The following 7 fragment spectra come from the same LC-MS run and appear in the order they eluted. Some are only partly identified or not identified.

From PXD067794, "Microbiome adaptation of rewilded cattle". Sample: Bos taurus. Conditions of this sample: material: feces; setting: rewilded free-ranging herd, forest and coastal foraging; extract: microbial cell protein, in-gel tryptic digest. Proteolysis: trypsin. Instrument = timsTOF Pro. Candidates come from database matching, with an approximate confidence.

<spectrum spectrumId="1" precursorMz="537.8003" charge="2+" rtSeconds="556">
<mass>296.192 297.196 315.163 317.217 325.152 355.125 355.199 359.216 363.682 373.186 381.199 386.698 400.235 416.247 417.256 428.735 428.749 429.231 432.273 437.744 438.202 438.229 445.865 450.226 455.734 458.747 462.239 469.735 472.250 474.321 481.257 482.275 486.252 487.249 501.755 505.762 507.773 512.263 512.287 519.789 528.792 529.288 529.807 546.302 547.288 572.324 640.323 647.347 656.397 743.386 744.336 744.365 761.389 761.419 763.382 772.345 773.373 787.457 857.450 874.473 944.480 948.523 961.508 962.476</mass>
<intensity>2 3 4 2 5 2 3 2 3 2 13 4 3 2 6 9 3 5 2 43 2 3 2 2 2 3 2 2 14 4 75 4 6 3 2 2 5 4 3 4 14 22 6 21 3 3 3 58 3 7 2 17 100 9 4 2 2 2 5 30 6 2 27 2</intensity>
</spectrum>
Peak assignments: y3 = 417.256; y4 = 546.302; y5 = 647.347; y6 = 761.389; y6^2 = 381.199; y7 = 874.473; y7^2 = 437.744; y8 = 961.508; y8^2 = 481.257; y3-NH3 = 400.235; y6-H2O = 743.386; y6-NH3 = 744.365; y7-NH3 = 857.450; y7-H2O^2 = 428.735; y7-NH3^2 = 429.231; y8-NH3 = 944.480; y8-H2O^2 = 472.250; p-H2O^2 = 528.792
Shortlist:
- LSINTQ[+0.9840]NKR - confident
Matched intensity: 74% | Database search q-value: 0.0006 | Residues the ladder does not order: N7-R9

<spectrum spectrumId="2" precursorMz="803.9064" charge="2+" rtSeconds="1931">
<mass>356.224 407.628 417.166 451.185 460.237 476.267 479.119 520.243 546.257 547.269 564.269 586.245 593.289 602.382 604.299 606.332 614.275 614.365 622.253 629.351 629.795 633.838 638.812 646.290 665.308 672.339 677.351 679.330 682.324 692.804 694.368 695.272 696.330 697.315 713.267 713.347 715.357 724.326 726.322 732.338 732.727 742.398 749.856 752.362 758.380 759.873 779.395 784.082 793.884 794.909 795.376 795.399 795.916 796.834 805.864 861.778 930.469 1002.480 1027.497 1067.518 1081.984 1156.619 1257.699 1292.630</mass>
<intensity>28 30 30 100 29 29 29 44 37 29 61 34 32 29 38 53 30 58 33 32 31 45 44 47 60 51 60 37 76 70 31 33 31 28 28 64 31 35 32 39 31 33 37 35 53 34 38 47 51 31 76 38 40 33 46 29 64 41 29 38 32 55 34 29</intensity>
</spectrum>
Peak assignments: y6 = 742.398; y8 = 930.469; y10 = 1156.619; y11 = 1257.699; y11^2 = 629.351; b3 = 451.185; b4 = 564.269; b5 = 677.351; b8 = 1002.480; b4-H2O = 546.257; p-H2O^2 = 794.909; p-NH3^2 = 795.399
Shortlist:
- [+57.0215]-YETLISTHESTIR - tentative

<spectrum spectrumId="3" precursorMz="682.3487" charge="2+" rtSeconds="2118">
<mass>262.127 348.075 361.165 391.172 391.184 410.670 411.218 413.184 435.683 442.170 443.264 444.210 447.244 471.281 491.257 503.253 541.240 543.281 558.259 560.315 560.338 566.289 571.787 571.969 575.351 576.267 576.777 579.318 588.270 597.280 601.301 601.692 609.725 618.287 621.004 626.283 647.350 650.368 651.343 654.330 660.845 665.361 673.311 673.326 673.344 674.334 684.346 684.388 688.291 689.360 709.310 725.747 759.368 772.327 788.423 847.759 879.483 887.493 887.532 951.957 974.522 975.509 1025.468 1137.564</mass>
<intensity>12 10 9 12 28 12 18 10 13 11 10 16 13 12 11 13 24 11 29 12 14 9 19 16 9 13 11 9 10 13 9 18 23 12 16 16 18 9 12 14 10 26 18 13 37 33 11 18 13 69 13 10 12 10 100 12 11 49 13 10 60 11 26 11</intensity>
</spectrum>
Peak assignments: y5 = 560.315; y6 = 689.360; y7 = 788.423; y8 = 887.493; y9 = 974.522; b6 = 576.267; y5-NH3 = 543.281; y11-NH3^2 = 571.787; b6-H2O = 558.259; p-H2O^2 = 673.344
Shortlist:
- GFGQSVVQ[+0.9840]IQGSR - leaning

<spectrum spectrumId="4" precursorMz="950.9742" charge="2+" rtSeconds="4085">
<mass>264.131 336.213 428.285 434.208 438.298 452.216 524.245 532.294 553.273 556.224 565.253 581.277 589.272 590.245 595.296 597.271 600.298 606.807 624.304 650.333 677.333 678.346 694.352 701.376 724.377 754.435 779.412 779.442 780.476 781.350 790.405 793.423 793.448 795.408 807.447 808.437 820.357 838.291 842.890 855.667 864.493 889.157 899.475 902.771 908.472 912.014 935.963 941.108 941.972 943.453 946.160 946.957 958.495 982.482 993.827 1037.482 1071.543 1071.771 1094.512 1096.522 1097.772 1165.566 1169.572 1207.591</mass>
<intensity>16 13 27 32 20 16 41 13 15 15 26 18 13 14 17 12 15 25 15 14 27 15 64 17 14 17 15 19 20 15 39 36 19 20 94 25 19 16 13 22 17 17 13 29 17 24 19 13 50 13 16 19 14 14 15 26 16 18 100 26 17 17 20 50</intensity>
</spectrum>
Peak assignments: y4 = 524.245; y7 = 793.423; y9 = 1037.482; y10 = 1094.512; y11 = 1207.591; b4 = 434.208; b5 = 581.277; b6 = 694.352; b7 = 807.447; b11 = 1165.566; y11-H2O^2 = 595.296; b6-NH3 = 677.333; b7-NH3 = 790.405; a7 = 779.442; p-H2O^2 = 941.972
Shortlist:
- VGYNFLIGEDGLVYEGR - confident
Matched intensity: 43% | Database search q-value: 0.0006 | Peptide ends: one end was not made by the enzyme | Residues the ladder does not order: V1-N4, E9-D10, L12-V13, Y14-R17

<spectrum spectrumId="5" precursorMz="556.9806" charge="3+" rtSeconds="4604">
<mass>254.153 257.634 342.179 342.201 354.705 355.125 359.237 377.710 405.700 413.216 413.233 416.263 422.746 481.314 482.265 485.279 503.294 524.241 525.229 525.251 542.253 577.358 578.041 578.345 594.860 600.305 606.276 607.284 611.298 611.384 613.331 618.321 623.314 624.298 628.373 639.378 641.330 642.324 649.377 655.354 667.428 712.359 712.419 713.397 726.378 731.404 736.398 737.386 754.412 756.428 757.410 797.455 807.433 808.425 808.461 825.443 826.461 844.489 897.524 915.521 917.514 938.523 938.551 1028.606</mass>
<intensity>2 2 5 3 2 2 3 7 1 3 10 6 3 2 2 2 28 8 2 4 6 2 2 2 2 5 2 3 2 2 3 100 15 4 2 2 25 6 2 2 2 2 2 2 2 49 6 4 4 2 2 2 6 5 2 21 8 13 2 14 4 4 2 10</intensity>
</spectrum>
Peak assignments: y5 = 618.321; y6 = 731.404; y7 = 844.489; y7^2 = 422.746; b6 = 712.359; b7 = 825.443; b7^2 = 413.233; b8 = 938.523; y4-NH3^2 = 257.634; y5-H2O = 600.305; y6-H2O = 713.397; b7-H2O = 807.433; b7-NH3 = 808.425; a7 = 797.455
Shortlist:
- [+27.9949]-TPETVRIILSNIER - doubtful
- T[+27.9949]PETVRIILSNIER - doubtful
- TPET[+27.9949]VRIILSNIER - doubtful
The doubt is over which residue is modified.

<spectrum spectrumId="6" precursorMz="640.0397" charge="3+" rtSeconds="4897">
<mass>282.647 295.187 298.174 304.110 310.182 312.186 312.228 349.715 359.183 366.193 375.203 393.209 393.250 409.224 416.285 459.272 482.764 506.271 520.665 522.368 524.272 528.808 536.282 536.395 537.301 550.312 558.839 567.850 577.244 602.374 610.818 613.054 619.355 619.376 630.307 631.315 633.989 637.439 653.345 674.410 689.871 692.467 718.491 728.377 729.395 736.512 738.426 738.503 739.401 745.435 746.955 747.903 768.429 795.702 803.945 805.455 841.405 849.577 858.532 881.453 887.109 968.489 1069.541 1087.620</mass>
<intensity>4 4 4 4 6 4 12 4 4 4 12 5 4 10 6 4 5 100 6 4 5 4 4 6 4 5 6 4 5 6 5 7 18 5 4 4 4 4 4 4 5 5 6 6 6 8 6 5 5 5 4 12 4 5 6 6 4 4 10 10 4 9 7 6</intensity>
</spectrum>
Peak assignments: y3 = 409.224; y4 = 506.271; y5 = 619.355; y5^2 = 310.182; y7 = 881.453; y8 = 968.489; y9 = 1069.541; y14^2 = 803.945; b3 = 312.228; b5 = 522.368; b8 = 849.577; y6-NH3^2 = 375.203; y12-H2O^2 = 689.871; b7-H2O = 718.491; internal IPS = 298.174
Shortlist:
- LVVLPLTITSDFIPSFR - confident
Matched intensity: 46% | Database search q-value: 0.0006 | Peptide ends: one end was not made by the enzyme | Residues the ladder does not order: L1-V3, L4-P5, L6-I8, D11-F12, S15-R17

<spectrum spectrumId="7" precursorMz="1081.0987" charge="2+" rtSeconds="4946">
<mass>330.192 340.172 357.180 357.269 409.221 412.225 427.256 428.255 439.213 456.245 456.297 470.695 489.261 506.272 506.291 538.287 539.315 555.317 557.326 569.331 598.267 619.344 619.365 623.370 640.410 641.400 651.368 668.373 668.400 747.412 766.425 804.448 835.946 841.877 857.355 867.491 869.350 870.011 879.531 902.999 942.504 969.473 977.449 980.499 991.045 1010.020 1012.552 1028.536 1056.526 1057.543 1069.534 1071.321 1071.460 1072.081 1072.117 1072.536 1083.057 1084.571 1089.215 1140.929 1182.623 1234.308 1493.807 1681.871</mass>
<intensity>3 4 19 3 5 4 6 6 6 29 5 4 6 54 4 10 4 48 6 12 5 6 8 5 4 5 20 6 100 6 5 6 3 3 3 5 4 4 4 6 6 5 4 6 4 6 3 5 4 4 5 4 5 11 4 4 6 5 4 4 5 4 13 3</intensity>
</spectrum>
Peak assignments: y3 = 409.221; y4 = 506.272; y5 = 619.365; y6 = 766.425; y9 = 1069.534; y10 = 1182.623; y13 = 1493.807; y13^2 = 747.412; y16^2 = 902.999; b3 = 357.180; b4 = 456.245; b5 = 555.317; b6 = 668.400; b4-NH3 = 439.213; b5-NH3 = 538.287; b6-NH3 = 651.368; a4 = 428.255; a6 = 640.410; p-H2O^2 = 1072.081; internal DLVV = 427.256
Shortlist:
- QDLVVLPLTITSDFIPSFR - confident
Matched intensity: 64% | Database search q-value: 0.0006 | Peptide ends: one end was not made by the enzyme | Residues the ladder does not order: Q1-L3, P7-T9, T11-D13, S17-R19